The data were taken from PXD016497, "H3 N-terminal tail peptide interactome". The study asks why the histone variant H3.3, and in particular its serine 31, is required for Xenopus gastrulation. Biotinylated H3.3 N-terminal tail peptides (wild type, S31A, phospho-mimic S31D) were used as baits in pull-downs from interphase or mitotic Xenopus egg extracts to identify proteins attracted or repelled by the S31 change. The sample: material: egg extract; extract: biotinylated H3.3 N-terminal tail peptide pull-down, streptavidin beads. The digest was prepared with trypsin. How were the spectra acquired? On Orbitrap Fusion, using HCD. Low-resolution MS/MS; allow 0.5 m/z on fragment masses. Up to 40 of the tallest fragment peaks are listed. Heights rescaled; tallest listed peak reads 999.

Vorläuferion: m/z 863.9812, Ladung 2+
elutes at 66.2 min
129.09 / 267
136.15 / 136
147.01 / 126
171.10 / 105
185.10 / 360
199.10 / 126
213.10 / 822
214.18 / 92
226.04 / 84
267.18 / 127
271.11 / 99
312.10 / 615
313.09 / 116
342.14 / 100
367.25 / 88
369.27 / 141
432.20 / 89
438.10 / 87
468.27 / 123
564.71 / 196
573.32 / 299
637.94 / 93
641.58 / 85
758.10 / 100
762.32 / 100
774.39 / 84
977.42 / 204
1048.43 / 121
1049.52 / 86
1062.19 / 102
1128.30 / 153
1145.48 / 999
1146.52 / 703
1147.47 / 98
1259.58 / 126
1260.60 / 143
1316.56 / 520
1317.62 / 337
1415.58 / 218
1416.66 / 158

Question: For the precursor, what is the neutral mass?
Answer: 1725.948 Da. Working: subtract the proton mass 1.00728 from the m/z, then multiply by 2.

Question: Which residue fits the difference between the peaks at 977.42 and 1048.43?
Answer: Between the peaks lies a gap of 71.01, matching alanine (A), for which the residue mass is 71.04.

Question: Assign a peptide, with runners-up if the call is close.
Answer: VIVVGNPANTNCLTALK [firm, 99%]

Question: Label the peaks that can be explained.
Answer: 129.09: y1-H2O; 147.01: y1; 185.10: a2; 213.10: b2; 312.10: b3; 432.20: y4; 468.27: b5; 573.32: y11++; 758.10: y15++; 762.32: y7; 977.42: y9; 1048.43: y10; 1049.52: y10 isotope; 1145.48: y11; 1146.52: y11 isotope; 1259.58: y12; 1316.56: y13; 1317.62: y13 isotope; 1415.58: y14; 1416.66: y14 isotope